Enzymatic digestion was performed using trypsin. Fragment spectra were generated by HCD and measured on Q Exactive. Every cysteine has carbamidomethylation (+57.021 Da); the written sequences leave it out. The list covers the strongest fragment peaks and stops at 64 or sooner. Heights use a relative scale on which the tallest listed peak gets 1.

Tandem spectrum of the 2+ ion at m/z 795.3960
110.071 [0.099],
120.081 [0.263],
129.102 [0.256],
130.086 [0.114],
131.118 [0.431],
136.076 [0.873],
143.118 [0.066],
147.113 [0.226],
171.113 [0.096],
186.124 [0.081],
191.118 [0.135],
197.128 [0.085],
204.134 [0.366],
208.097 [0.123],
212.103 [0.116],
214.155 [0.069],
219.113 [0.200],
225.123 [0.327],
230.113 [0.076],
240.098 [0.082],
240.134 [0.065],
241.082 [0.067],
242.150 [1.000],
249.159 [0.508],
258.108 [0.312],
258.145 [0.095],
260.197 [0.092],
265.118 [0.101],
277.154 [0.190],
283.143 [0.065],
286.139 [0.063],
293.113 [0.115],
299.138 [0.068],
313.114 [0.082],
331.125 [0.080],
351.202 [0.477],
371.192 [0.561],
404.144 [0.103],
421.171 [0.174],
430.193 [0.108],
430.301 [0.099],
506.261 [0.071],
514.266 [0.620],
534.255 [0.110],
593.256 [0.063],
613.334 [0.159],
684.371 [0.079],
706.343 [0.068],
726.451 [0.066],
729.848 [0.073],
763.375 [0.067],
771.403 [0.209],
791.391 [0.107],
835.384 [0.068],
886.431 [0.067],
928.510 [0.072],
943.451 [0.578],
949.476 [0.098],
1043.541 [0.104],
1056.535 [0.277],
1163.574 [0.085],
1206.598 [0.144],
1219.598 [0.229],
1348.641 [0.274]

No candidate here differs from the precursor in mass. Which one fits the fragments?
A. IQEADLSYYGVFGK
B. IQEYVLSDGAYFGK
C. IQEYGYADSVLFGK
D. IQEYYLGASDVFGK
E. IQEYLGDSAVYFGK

Answer: E
Matched b and y ions per candidate: 7 for A, 10 for B, 9 for C, 9 for D and 15 for E.

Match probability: 99%
Peak labels:
  120.081 imm F
  129.102 y1-H2O
  130.086 y1-NH3
  136.076 imm Y
  143.118 internal LG-CO
  147.113 y1
  171.113 internal LG
  186.124 y2-H2O
  204.134 y2
  214.155 a2
  225.123 b2-NH3
  230.113 internal QE-CO
  240.098 internal QE-H2O
  240.134 internal SAV-H2O
  242.150 b2
  249.159 internal YL-CO
  258.108 internal QE
  258.145 internal SAV
  265.118 internal EY-CO
  277.154 internal YL
  286.139 internal LGD
  293.113 internal EY
  331.125 internal GDSA
  351.202 y3
  371.192 b3
  421.171 internal QEY
  506.261 a4
  514.266 y4
  534.255 b4
  613.334 y5
  684.371 y6
  729.848 y13-H2O++
  771.403 y7
  886.431 y8
  943.451 y9
  1056.535 y10
  1219.598 y11
  1348.641 y12